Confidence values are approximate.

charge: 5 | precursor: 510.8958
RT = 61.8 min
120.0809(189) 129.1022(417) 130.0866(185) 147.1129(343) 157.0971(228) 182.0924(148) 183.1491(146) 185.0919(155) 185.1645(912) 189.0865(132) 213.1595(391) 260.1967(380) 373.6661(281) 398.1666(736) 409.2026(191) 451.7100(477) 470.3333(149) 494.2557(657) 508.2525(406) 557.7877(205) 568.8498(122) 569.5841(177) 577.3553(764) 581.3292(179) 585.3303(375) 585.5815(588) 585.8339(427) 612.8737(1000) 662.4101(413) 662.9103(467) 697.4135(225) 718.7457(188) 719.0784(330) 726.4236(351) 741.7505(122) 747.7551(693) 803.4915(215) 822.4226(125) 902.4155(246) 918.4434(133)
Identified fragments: 129.1022 y1-H2O, 130.0866 y1-NH3, 147.1129 y1, 157.0971 int VG, 185.0919 int PS, 185.1645 a2, 213.1595 b2, 260.1967 y2, 470.3333 y4, 557.7877 b11++, 577.3553 y11++, 612.8737 y12++, 662.4101 y13++, 662.9103 y13++ iso1, 718.7457 y21+++, 719.0784 y21+++ iso1, 747.7551 y22+++
Possible peptides:
1. VLPSSNRGM[+15.9949]VGIVAGGGRIDKPILK: 90%
PTMs: oxidation on M9; Elemental formula: C111H196N34O32S; Calculated mass: 2549.4476 Da; Precursor error: -1.9 ppm; Explained intensity: 52%; Protein match: Large ribosomal subunit protein uL2 (LOC113492691, A0A7E5VCT2); Protein positions: 157-181; Species: Trichoplusia ni; Observed mass: 2549.443 Da; Residues whose order the peaks leave open: V1-L2, S5-G11, G15-K21, P22-I23

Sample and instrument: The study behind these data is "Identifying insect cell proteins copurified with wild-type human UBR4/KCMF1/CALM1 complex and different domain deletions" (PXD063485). Organism(s): Trichoplusia ni. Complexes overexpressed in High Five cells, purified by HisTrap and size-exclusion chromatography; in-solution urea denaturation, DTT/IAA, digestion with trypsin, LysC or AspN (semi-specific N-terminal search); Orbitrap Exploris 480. The sample: strain: High Five cells; material: purified recombinant human UBR4/KCMF1/CALM1 complex with copurified insect proteins; extract: HisTrap affinity and size-exclusion purification. Digestion protease: trypsin. Spectra from Orbitrap Exploris 480, fragmentation method HCD.